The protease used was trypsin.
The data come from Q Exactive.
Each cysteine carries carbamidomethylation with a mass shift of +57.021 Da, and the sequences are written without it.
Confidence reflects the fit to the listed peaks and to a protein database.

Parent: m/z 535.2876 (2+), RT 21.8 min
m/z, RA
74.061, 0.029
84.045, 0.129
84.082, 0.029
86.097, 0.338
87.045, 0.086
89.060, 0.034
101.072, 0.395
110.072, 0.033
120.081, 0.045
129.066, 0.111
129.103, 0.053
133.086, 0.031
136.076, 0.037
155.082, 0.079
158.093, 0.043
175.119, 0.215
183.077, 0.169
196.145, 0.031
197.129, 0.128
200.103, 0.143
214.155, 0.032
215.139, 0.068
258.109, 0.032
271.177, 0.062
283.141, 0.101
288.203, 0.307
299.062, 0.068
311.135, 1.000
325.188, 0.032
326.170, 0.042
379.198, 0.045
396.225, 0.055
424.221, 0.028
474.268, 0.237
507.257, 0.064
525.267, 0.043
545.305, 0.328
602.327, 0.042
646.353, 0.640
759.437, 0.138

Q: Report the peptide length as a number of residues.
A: Residue count: 10.

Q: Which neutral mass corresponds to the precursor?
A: Subtract 1.00728 from the m/z and multiply the result by 2: 1068.561 Da.

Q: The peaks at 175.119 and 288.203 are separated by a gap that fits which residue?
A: The gap amounts to 113.084; the matching residue is leucine or isoleucine (L/I) at residue mass 113.084.

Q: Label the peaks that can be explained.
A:
74.061  imm(T)
84.045  a1
86.097  imm(L/I)
101.072  imm(Q)
129.066  AG internal
155.082  a2
158.093  y1-NH3
175.119  y1
183.077  b2
197.129  IT-H2O internal
200.103  AQ internal
215.139  IT internal
258.109  AGE internal
271.177  y2-NH3
283.141  a3
288.203  y2
311.135  b3
396.225  a4
424.221  b4
474.268  y4
507.257  b5-H2O
525.267  b5
545.305  y5
646.353  y6
759.437  y7

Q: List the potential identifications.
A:
1. (pyro)-QAQITAGELR: 99%

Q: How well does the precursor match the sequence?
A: Since the calculated m/z is 535.2855, the error works out to +4.0 ppm.

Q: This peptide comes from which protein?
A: OmpA-like domain-containing protein (NITMOv2_2507, A0A0K2GD97), residues 112 to 121.

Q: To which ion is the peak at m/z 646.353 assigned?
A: The peak at m/z 646.353 is the ion y6, which here means the last 6 residues (TAGELR), charge 1+.

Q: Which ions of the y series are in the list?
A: y1, y2, y4, y5, y6 and y7.